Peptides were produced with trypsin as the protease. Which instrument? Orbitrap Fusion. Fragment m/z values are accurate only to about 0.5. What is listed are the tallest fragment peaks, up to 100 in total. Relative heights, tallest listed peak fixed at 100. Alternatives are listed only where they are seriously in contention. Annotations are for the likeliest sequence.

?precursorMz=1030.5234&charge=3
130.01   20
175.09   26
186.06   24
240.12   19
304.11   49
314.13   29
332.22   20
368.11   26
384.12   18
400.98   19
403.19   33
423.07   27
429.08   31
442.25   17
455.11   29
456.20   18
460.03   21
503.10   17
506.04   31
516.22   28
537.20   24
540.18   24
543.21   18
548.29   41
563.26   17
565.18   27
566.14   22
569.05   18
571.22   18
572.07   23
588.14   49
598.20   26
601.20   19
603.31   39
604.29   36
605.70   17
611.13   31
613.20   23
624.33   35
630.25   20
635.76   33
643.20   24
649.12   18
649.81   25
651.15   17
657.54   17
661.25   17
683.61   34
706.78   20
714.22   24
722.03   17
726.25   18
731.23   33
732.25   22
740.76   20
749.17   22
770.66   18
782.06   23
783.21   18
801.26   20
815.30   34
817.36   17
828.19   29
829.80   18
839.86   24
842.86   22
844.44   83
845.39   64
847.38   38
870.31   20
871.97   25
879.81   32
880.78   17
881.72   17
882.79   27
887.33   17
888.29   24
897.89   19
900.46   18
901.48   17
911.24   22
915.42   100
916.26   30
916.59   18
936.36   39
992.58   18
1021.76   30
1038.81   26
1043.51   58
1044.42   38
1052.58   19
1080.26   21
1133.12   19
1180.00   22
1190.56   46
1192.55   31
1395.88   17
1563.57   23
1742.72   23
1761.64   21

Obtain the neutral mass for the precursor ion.
The m/z less the proton mass (1.00728), all multiplied by 3, is 3088.548 Da.

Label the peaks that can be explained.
{"175.09": "y(1)", "186.06": "b(2)", "304.11": "y(2)", "368.11": "b(4)-H2O", "403.19": "y(3)", "455.11": "b(5)-H2O", "516.22": "y(4)", "603.31": "y(5)", "731.23": "y(6)", "782.06": "y(13)++", "844.44": "y(7)", "900.46": "b(9)", "915.42": "y(8)", "916.26": "y(8) 13C", "1043.51": "y(9)", "1044.42": "y(9) 13C", "1180.00": "b(22)++", "1190.56": "y(10)"}

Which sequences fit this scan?
* GQVTSVSQLSDVQPTDWAFQALQSLVER: confident, 99%

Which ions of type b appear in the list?
b2, b9 and b22.

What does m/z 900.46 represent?
The peak at m/z 900.46 is assigned to b(9), which represents the first 9 residues (GQVTSVSQL), charge 1+.